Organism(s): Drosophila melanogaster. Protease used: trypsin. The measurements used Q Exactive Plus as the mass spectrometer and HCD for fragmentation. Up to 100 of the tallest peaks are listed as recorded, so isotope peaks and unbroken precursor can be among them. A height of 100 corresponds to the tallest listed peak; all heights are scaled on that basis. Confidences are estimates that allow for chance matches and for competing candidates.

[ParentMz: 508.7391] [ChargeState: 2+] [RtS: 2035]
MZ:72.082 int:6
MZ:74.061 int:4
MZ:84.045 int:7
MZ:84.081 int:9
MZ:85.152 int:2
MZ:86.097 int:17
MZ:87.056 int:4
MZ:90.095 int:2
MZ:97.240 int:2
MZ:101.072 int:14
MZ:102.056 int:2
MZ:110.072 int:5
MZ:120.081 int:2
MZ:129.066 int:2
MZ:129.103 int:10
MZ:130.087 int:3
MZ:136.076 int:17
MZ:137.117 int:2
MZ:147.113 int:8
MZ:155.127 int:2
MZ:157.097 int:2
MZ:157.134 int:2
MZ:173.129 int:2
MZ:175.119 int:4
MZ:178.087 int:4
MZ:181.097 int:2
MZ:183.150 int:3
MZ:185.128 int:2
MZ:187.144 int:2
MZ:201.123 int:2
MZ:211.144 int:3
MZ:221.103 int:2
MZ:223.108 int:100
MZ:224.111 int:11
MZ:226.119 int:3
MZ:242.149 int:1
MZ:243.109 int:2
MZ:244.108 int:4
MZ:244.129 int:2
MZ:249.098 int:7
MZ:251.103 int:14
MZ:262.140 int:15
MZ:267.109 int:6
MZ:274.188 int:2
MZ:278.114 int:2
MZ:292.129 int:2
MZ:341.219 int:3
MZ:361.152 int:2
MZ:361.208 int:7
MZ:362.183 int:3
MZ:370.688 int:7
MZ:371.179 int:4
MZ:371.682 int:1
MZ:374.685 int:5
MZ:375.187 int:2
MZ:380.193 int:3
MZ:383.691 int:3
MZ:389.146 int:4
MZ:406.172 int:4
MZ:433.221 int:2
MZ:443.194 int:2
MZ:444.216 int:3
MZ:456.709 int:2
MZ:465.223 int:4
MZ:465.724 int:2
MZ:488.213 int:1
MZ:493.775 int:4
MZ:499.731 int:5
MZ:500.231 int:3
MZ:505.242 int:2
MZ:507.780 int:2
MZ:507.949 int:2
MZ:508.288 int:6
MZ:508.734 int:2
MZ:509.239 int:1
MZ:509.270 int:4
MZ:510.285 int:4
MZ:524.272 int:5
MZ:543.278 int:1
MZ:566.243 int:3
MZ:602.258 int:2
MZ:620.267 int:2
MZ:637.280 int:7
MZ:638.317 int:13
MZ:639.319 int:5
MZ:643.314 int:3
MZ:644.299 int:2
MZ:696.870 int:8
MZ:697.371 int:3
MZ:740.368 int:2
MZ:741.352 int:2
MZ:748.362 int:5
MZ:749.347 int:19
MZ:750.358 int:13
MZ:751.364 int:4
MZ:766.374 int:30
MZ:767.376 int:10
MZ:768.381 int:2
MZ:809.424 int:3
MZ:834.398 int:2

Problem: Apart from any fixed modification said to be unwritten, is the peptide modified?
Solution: None.

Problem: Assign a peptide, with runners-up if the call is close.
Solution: SYQNYVDK
Match confidence: near certain, 99%

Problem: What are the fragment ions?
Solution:
| m/z | ion |
|---|---|
| 72.082 | immonium V |
| 84.045 | immonium Q-NH3 |
| 84.081 | immonium K-NH3 |
| 87.056 | immonium N |
| 101.072 | immonium Q |
| 129.103 | y1-H2O |
| 130.087 | y1-NH3 |
| 136.076 | immonium Y |
| 147.113 | y1 |
| 223.108 | a2 |
| 224.111 | a2 iso1 |
| 243.109 | int. QN |
| 244.129 | y2-H2O |
| 251.103 | b2 |
| 262.140 | y2 |
| 278.114 | int. NY |
| 292.129 | int. YQ |
| 361.152 | b3-H2O |
| 361.208 | y3 |
| 374.685 | y6-H2O++ |
| 375.187 | y6-H2O++ iso1 |
| 383.691 | y6++ |
| 406.172 | int. YQN |
| 456.709 | y7-NH3++ |
| 465.223 | y7++ |
| 465.724 | y7++ iso1 |
| 499.731 | parent-H2O++ |
| 500.231 | parent-H2O++ iso1 |
| 505.242 | int. QNYV |
| 524.272 | y4 |
| 638.317 | y5 |
| 639.319 | y5 iso1 |
| 748.362 | y6-H2O |
| 749.347 | y6-NH3 |
| 766.374 | y6 |
| 767.376 | y6 iso1 |
| 768.381 | y6 iso2 |

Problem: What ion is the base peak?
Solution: m/z 223.108 is a2: the first 2 residues (SY), charge 1+, minus CO.

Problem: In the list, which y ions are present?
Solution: y1, y2, y3, y4, y5, y6 and y7.

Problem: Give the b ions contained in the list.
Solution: b2.

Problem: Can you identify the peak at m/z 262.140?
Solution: m/z 262.140 is assigned as y2, that is, the last 2 residues (DK), charge 1+.